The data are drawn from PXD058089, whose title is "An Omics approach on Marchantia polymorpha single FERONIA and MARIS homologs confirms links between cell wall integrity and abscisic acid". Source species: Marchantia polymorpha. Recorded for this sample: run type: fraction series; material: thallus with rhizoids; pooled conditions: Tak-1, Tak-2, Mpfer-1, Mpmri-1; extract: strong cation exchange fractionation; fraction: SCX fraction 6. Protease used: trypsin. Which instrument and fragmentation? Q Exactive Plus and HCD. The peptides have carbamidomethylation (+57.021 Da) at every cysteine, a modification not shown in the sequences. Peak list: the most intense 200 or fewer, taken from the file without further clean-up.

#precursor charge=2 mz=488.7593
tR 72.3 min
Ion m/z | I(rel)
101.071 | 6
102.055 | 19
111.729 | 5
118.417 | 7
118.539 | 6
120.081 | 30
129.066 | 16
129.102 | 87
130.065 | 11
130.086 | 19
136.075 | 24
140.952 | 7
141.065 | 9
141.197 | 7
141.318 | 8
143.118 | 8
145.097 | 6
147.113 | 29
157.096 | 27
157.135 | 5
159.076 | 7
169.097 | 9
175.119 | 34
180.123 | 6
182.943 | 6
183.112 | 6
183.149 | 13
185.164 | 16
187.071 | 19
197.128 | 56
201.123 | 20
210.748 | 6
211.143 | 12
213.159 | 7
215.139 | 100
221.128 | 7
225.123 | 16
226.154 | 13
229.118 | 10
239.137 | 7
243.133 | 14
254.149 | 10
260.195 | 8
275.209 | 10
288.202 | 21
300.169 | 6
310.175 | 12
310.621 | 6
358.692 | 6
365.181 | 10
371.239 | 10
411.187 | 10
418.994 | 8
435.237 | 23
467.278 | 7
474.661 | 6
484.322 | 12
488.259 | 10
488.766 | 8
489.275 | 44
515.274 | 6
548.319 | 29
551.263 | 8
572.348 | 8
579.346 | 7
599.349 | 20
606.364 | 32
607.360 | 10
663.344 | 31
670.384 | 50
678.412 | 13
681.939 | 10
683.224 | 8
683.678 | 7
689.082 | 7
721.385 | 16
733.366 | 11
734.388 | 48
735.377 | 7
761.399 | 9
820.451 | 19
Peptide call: EIADIM[Oxidation]LR, probability 99%
Error: -1.9 ppm
Explained intensity: 34%
Bond coverage: 6 of 7
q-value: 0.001
Measured neutral mass: 975.504 Da
Residues the ladder does not order: E1-I2
Annotation:
102.06,a(1)+
175.12,y(1)+
215.14,a(2)+
225.12,b(2)-H2O+
243.13,b(2)+
288.20,y(2)+
358.69,y(6)-H2O++
371.24,y(3)-CH4SO+
411.19,b(4)-H2O+
435.24,y(3)+
484.32,y(4)-CH4SO+
548.32,y(4)+
599.35,y(5)-CH4SO+
663.34,y(5)+
670.38,y(6)-CH4SO+
734.39,y(6)+